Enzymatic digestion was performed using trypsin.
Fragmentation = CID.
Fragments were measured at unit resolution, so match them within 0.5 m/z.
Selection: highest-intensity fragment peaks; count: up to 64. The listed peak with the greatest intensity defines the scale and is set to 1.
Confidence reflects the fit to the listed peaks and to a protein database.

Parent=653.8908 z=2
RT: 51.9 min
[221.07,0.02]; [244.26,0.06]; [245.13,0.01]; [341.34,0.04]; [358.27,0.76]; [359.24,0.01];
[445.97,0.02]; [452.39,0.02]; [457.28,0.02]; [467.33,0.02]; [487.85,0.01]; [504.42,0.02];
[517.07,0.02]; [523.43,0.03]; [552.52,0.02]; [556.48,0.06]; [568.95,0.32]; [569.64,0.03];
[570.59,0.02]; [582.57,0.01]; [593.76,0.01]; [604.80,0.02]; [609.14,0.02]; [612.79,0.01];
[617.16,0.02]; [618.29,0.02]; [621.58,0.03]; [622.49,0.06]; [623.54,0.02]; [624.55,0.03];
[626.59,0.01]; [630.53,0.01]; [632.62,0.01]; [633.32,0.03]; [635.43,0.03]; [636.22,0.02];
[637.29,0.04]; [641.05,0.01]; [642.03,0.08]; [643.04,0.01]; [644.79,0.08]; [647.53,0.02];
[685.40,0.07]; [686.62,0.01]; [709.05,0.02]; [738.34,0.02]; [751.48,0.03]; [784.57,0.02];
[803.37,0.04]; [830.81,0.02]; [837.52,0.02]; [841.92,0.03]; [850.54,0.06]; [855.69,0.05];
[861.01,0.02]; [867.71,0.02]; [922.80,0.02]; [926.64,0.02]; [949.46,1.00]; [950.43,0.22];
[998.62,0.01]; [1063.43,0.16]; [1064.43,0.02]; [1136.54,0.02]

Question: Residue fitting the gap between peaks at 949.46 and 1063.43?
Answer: It works out to 113.97, which fits asparagine (N) (residue mass 114.04).

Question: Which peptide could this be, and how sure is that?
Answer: VAPLAAVEVVNPK 0.99

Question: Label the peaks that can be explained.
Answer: 244.26 y2+, 358.27 y3+, 457.28 y4+, 556.48 y5+, 685.40 y6+, 855.69 y8+, 568.95 y11++, 452.39 b5+, 523.43 b6+, 622.49 b7+, 751.48 b8+, 850.54 b9+, 949.46 b10+, 1063.43 b11+, 341.34 y3-NH3+, 837.52 y8-H2O+, 644.79 parent-H2O++, 359.24 y3+ 13C, 623.54 b7+ 13C, 950.43 b10+ 13C, 1064.43 b11+ 13C

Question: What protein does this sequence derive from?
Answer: Phosphate butyryltransferase (SAMN02745229_02560, A0A1M5ZRP5, Butyrivibrio fibrisolvens), residues 174 to 186.

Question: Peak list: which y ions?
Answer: y2, y3, y4, y5, y6, y8 and y11.